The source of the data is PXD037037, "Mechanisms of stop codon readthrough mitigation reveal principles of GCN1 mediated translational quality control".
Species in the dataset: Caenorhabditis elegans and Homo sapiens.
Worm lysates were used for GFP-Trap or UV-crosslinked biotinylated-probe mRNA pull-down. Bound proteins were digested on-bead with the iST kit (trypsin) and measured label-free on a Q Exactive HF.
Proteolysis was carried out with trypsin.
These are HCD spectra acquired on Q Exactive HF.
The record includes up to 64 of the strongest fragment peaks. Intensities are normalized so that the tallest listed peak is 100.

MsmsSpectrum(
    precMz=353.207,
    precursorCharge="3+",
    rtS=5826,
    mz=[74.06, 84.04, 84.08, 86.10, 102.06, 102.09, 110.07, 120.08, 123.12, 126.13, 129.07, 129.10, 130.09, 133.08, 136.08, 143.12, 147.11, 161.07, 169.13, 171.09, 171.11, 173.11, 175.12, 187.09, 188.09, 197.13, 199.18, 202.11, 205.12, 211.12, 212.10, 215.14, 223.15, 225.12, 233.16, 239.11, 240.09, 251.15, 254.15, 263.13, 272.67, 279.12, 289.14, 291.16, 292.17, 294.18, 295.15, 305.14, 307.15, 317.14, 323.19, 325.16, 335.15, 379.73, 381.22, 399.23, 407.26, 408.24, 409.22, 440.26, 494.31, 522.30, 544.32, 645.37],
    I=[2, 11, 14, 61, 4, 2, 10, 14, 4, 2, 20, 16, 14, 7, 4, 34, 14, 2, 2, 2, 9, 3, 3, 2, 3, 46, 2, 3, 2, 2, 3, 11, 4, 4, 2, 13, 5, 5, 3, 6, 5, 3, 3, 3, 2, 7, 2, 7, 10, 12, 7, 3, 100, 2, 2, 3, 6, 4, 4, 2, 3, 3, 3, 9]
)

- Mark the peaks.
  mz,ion
147.11,y1 +K
74.06,y1(2+)
294.18,y2 +F
407.26,y3 +I
544.32,y4 +H
272.67,y4(2+)
645.37,y5 +T
323.19,y5(2+)
379.73,y6(2+) +L
408.24,y7(2+) +G
129.10,y1-18
130.09,y1-17
399.23,y7-18(2+)
225.12,b2-18
102.06,a1
215.14,a2
409.22,internal-GLTH
84.04,immonium E-18
84.08,immonium K-17
86.10,immonium L/I
110.07,immonium H
120.08,immonium F

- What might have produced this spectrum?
  EIGLTHIFK
ID confidence: 99%